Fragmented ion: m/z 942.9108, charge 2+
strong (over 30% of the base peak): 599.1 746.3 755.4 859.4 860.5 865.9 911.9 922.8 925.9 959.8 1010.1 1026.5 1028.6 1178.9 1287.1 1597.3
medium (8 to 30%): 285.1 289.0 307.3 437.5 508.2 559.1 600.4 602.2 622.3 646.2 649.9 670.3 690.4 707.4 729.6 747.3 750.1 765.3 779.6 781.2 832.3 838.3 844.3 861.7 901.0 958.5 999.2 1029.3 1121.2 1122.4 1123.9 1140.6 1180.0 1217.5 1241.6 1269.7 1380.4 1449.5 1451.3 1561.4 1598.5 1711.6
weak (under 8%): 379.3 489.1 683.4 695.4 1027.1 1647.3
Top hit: DDM(+15.99)ESLGYVLM(+15.99)YFNR
Match confidence: very strong, 99%
Modified residues: oxidation on M3 and oxidation on M11; Molecular formula: C82H121N19O28S2; Observed mass: 1883.807 Da; Residues the ladder does not order: D1-L6, G7-Y8, N14-R15
Labelled peaks:
y9 1178.9
y4 599.1
y6 859.4
y5 746.3
b9 1026.5
y2 289.0
y7 958.5
y5 isotope 747.3
y9 isotope 1180.0
b6 707.4
b12 1449.5
b4-H2O 489.1

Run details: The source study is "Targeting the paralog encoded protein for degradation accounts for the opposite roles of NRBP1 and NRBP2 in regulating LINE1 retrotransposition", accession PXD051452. The sample material stems from Homo sapiens. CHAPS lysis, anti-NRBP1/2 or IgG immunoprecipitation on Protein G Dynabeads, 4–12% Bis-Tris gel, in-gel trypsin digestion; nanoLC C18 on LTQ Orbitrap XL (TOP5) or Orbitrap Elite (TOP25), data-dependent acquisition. Sample details: strain: MCF-7; material: cells; extract: immunoprecipitate, in-gel trypsin digest. The enzyme used for digestion was trypsin. Fragment tolerance: 0.5 m/z.